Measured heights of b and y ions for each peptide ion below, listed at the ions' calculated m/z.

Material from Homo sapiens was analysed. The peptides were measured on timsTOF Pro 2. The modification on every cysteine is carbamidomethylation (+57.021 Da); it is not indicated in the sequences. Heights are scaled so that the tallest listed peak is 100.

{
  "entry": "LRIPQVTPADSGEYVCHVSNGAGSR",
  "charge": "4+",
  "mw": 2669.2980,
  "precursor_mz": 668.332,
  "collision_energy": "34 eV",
  "ions": [[304.698,48,"b5²⁺"],[319.172,22,"y3"],[354.232,28,"b6²⁺"],[383.277,95,"b3"],[404.756,60,"b7²⁺"],[442.720,45,"y9²⁺"],[447.231,33,"y5"],[453.282,38,"b8²⁺"],[608.388,100,"b5"],[648.306,17,"y7"],[707.456,45,"b6"],[747.374,27,"y8"],[808.504,37,"b7"],[883.382,37,"y17²⁺"],[931.908,39,"y18²⁺"],[1044.464,9,"y10"],[1112.544,39,"b20²⁺"],[1306.596,8,"y12"]]
}

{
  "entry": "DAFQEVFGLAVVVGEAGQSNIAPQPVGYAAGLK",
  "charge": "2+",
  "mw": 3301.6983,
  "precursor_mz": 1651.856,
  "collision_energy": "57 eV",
  "ions": [[388.255,16,"y4"],[459.293,67,"y5"],[622.356,34,"y6"],[679.377,55,"y7"],[690.309,18,"b6"],[837.378,97,"b7"],[875.499,100,"y9"],[1007.483,42,"b9"],[1078.520,98,"b10"],[1100.610,16,"y11"],[1171.647,16,"y12"],[1177.589,55,"b11"],[1276.657,51,"b12"],[1375.726,52,"b13"],[1485.806,16,"y15"],[1632.827,52,"b16"]]
}

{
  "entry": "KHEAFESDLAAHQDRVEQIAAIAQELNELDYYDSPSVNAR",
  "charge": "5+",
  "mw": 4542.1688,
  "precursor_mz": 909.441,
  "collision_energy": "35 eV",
  "ions": [[322.180,29,"y6²⁺"],[360.199,26,"y3"],[459.267,42,"y4"],[466.241,13,"b4"],[546.299,16,"y5"],[586.273,30,"y10²⁺"],[613.309,28,"b5"],[643.352,100,"y6"],[730.384,30,"y7"],[821.871,26,"y14²⁺"],[845.411,53,"y8"],[982.466,7,"b17²⁺"],[1008.474,33,"y9"],[1042.482,15,"y18²⁺"],[1103.038,25,"b19²⁺"],[1128.532,6,"b10"],[1138.556,32,"b20²⁺"],[1171.538,28,"y10"],[1174.075,51,"b21²⁺"],[1230.617,34,"b22²⁺"],[1266.135,26,"b23²⁺"],[1286.565,34,"y11"],[1399.649,14,"y12"],[1642.734,29,"y14"]]
}

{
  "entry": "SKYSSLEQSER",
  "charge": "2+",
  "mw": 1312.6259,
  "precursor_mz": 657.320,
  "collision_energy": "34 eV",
  "ions": [[379.198,59,"b3"],[391.194,43,"y3"],[519.252,18,"y4"],[648.295,47,"y5"],[761.379,28,"y6"],[795.388,12,"b7"],[848.411,57,"y7"],[935.443,51,"y8"],[1098.506,100,"y9"]]
}

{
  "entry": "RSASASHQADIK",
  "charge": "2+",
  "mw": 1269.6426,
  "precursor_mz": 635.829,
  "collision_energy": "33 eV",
  "ions": [[375.224,50,"y3"],[402.210,23,"b4"],[446.261,100,"y4"],[560.279,100,"b6"],[697.338,50,"b7"],[711.378,55,"y6"],[896.433,50,"b9"],[1011.460,43,"b10"]]
}

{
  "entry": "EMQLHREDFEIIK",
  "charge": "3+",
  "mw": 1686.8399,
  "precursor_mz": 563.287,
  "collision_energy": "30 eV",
  "ions": [[260.197,38,"y2"],[389.149,23,"b3"],[398.200,23,"b6²⁺"],[520.235,59,"b8²⁺"],[525.285,49,"y8²⁺"],[593.769,67,"b9²⁺"],[593.814,100,"y9²⁺"],[639.292,37,"b5"],[649.392,31,"y5"],[650.356,82,"y10²⁺"],[658.290,55,"b10²⁺"],[714.832,85,"b11²⁺"],[771.375,33,"b12²⁺"],[1039.463,49,"b8"],[1315.574,10,"b10"]]
}

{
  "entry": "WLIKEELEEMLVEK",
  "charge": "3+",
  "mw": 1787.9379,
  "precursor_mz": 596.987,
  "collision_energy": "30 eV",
  "ions": [[276.155,45,"y2"],[300.171,52,"b2"],[375.224,57,"y3"],[413.255,26,"b3"],[488.308,51,"y4"],[619.348,100,"y5"],[670.392,42,"b5"],[688.853,45,"y11²⁺"],[745.395,34,"y12²⁺"],[748.391,71,"y6"],[757.402,26,"b12²⁺"],[799.435,29,"b6"],[877.434,29,"y7"],[912.519,13,"b7"],[990.518,14,"y8"],[1248.603,39,"y10"],[1414.729,69,"b11"]]
}

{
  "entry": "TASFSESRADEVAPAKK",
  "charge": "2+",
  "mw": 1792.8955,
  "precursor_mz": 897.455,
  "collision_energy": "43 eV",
  "ions": [[275.208,83,"y2"],[443.298,100,"y4"],[514.335,54,"y5"],[613.403,72,"y6"],[742.446,30,"y7"],[857.473,14,"y8"],[1052.464,30,"b10"],[1181.507,86,"b11"],[1280.575,18,"b12"],[1351.612,46,"b13"],[1519.702,13,"b15"],[1647.797,14,"b16"]]
}

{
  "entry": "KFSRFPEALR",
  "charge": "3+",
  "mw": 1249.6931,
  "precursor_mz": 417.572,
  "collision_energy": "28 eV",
  "ions": [[288.203,19,"y2"],[359.240,22,"y3"],[488.272,18,"y8²⁺"],[488.283,36,"y4"],[561.806,100,"y9²⁺"],[585.336,42,"y5"],[732.404,9,"y6"]]
}

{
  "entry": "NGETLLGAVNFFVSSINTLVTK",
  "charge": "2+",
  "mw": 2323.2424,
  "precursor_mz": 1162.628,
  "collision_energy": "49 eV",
  "ions": [[515.246,94,"b5"],[628.330,100,"b6"],[855.457,49,"b9"],[962.552,100,"y9"],[969.500,51,"b10"]]
}

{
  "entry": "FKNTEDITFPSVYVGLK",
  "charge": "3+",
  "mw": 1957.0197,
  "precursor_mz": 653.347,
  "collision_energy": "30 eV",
  "ions": [[390.214,62,"b3"],[416.287,74,"y4"],[431.755,31,"y8²⁺"],[475.235,60,"b8²⁺"],[620.304,13,"b5"],[735.331,17,"b6"],[848.415,34,"b7"],[862.503,29,"y8"],[1009.572,100,"y9"],[1096.531,55,"b9"]]
}

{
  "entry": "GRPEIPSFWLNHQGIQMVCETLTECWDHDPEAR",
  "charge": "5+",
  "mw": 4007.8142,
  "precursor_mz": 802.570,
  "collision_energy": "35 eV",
  "ions": [[369.201,33,"b7²⁺"],[442.735,62,"b8²⁺"],[472.251,79,"y4"],[535.775,55,"b9²⁺"],[553.309,45,"b5"],[587.278,79,"y5"],[592.317,92,"b10²⁺"],[593.241,81,"y9²⁺"],[657.762,79,"y10²⁺"],[708.286,31,"y11²⁺"],[724.337,42,"y6"],[737.394,27,"b7"],[764.828,48,"y12²⁺"],[781.897,90,"b13²⁺"],[815.352,70,"y13²⁺"],[839.364,30,"y7"],[866.950,62,"b15²⁺"],[879.873,12,"y14²⁺"],[884.462,50,"b8"],[930.979,49,"b16²⁺"],[959.888,73,"y15²⁺"],[996.499,67,"b17²⁺"],[1009.423,65,"y16²⁺"],[1025.443,34,"y8"],[1046.033,60,"b18²⁺"],[1070.542,15,"b9"],[1074.943,100,"y17²⁺"],[1185.474,55,"y9"],[1297.636,13,"b22²⁺"],[1415.564,26,"y11"]]
}

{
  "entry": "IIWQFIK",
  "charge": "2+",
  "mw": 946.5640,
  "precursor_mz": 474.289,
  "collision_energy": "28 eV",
  "ions": [[260.197,50,"y2"],[407.265,57,"y3"],[413.255,26,"b3"],[535.324,6,"y4"],[688.382,7,"b5"],[721.403,100,"y5"],[834.487,19,"y6"]]
}

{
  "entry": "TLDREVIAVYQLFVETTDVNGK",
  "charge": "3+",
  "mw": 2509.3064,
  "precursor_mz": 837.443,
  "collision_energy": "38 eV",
  "ions": [[318.177,30,"y3"],[357.693,22,"b6²⁺"],[414.235,28,"b7²⁺"],[417.246,36,"y4"],[449.753,56,"b8²⁺"],[486.267,5,"b4"],[499.287,100,"b9²⁺"],[532.273,49,"y5"],[580.819,60,"b10²⁺"],[611.819,40,"y11²⁺"],[615.310,32,"b5"],[633.320,63,"y6"],[644.848,40,"b11²⁺"],[675.849,28,"y12²⁺"],[701.390,40,"b12²⁺"],[714.378,29,"b6"],[734.368,49,"y7"],[774.925,36,"b13²⁺"],[824.459,22,"b14²⁺"],[827.462,11,"b7"],[863.411,93,"y8"],[898.499,42,"b8"],[939.504,12,"b16²⁺"],[962.479,65,"y9"],[997.568,50,"b9"],[1109.547,67,"y10"],[1148.595,6,"y20²⁺"],[1160.631,55,"b10"],[1222.631,18,"y11"],[1288.690,39,"b11"],[1350.690,13,"y12"],[1401.774,26,"b12"],[1513.753,13,"y13"],[1548.842,14,"b13"]]
}